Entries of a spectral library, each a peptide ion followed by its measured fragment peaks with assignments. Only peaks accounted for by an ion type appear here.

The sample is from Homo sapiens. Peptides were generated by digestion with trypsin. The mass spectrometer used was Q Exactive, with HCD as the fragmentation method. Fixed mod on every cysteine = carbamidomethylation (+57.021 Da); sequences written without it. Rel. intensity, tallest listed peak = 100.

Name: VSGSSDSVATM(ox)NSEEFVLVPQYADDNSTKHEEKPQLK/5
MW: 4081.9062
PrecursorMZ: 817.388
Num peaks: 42
120.081 16 F immonium
129.102 4 y1-H2O
136.076 3 Y immonium
159.113 4 a2
185.165 4 internal VL-CO
187.108 7 b2
213.159 5 internal VL
219.149 3 internal FV-CO
226.118 14 b3-H2O
247.144 5 internal FV
277.118 3 internal EF
360.228 6 internal FVL
376.187 3 internal EFV
389.181 3 internal PQY
485.307 10 y4
533.219 3 b6
575.246 3 internal PQYAD
602.240 5 b7-H2O
613.403 3 y5
620.255 7 b7
690.274 3 internal PQYADD
701.309 5 b8-H2O
710.013 51 y18(3+)
719.318 7 b8
719.885 3 y12(2+)
742.443 3 y6
743.036 6 y19(3+)
777.397 3 y13(2+)
790.354 5 b9
834.913 3 y14(2+)
870.429 9 y15(2+)
873.399 3 b10-H2O
951.960 20 y16(2+)
1007.486 4 y17-NH3(2+)
1015.991 4 y17(2+)
1055.508 6 y18-H2O(2+)
1056.010 10 y18-NH3(2+)
1064.516 100 y18(2+)
1114.052 10 y19(2+)
1170.595 8 y20(2+)
1220.129 3 y21(2+)
1497.594 3 b15
Confidence in the match: very strong, 99%